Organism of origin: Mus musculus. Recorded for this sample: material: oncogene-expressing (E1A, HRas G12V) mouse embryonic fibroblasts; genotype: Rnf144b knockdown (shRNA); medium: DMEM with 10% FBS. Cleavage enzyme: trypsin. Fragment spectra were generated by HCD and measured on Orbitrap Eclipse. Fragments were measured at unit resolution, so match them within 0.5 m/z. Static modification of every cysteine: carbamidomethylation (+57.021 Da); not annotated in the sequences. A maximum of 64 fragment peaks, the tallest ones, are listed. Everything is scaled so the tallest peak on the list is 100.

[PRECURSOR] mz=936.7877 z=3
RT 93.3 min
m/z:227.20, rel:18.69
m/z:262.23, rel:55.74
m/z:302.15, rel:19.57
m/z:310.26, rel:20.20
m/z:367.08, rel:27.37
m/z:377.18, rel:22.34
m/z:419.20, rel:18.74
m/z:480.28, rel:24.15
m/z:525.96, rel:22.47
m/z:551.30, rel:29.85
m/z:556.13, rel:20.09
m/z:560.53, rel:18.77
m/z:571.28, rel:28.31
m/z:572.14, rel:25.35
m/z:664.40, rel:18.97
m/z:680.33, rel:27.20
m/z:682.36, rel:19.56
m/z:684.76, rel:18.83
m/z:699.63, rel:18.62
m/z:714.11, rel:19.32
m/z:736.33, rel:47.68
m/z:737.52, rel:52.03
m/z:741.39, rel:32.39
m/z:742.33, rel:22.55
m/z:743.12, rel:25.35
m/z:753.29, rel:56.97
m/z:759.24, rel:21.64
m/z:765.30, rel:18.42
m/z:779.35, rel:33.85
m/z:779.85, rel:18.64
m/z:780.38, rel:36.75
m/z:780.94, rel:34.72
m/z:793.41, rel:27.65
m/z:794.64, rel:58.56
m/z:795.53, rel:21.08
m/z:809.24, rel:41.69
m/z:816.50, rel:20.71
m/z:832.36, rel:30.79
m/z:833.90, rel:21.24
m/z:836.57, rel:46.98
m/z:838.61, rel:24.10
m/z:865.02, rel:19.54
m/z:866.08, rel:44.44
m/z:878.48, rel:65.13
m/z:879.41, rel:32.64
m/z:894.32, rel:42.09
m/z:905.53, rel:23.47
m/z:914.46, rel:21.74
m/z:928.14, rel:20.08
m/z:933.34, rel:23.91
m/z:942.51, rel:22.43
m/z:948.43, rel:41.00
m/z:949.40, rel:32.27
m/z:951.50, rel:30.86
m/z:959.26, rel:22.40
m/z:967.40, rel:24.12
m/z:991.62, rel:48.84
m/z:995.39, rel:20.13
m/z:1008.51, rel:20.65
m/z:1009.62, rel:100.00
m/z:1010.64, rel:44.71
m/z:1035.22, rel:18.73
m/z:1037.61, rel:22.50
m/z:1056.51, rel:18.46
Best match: MRGPELGPETSMEGDVLDTLEALGYK
Assignment confidence: 99%
PTMs: none
Error: +2.0 ppm
Matched intensity: 24%
Backbone bonds with an ion: 11 of 25
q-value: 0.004
From protein: Protein FAM98B (Fam98b, Q80VD1)
Protein positions: 1-26
Organism: Mus musculus
Ion assignments:
m/z 1009.62: y9
m/z 794.64: b15^2
m/z 1010.64: y9+i
m/z 741.39: b7
m/z 551.30: y5
m/z 571.28: b5
m/z 793.41: y7
m/z 367.08: y3
m/z 680.33: y6
m/z 480.28: y4
m/z 967.40: b9
m/z 1008.51: b19^2
m/z 310.26: y2